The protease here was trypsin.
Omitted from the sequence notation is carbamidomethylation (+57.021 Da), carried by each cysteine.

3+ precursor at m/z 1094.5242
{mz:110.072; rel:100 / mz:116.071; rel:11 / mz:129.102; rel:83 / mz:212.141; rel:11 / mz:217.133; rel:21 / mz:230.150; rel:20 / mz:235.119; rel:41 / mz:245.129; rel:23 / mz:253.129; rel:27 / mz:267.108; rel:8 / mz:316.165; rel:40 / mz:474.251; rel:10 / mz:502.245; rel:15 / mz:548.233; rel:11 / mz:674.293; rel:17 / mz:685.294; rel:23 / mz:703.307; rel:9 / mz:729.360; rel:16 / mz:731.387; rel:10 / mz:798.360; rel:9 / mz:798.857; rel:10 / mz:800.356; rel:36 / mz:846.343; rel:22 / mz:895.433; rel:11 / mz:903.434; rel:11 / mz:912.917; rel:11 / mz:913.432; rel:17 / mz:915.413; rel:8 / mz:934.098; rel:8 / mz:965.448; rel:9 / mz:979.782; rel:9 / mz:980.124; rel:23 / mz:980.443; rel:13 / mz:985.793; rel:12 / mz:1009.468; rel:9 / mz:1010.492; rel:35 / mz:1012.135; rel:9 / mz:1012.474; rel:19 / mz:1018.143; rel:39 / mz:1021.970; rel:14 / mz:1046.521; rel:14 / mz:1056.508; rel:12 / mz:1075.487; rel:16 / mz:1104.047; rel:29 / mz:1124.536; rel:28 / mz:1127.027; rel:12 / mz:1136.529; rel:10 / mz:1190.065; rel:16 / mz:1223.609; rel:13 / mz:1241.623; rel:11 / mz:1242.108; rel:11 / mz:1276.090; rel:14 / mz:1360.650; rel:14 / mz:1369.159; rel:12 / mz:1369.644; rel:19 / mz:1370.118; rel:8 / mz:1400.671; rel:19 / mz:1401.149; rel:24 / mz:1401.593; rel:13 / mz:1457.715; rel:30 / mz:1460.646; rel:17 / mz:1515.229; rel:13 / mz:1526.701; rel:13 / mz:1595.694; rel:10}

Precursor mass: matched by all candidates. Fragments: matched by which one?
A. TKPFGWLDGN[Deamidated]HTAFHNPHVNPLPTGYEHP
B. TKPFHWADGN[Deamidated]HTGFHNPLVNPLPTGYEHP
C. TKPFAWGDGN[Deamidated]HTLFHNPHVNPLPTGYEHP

Answer: C (TKPFAWGDGN[Deamidated]HTLFHNPHVNPLPTGYEHP).

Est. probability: 95%
Identified fragments: 110.072 is imm. H, 235.119 is y2-18, 316.165 is int. PFA, 1018.143 is y27(3+), 800.356 is y7, 1010.492 is y9, 1457.715 is y13, 1104.047 is y19(2+), 1124.536 is y10, 253.129 is y2, 245.129 is int. PF, 685.294 is y6-18, 217.133 is int. PF-28, 230.150 is b2, 674.293 is int. PFAWGD, 913.432 is y8, 1190.065 is y21(2+), 1075.487 is b10, 729.360 is y13(2+), 502.245 is int. PFAW, 1276.090 is y23(2+), 1360.650 is y12, 1526.701 is y27(2+), 1515.229 is b27(2+), 1223.609 is y11, 1369.159 is b25(2+), 985.793 is y26(3+), 912.917 is b16(2+), 212.141 is b2-18, 1241.623 is b22(2+), 116.071 is y1, 903.434 is b8, 548.233 is int. PTGYE, 895.433 is y8-18, 731.387 is b6, 1136.529 is b20(2+), 703.307 is y6, 267.108 is int. EH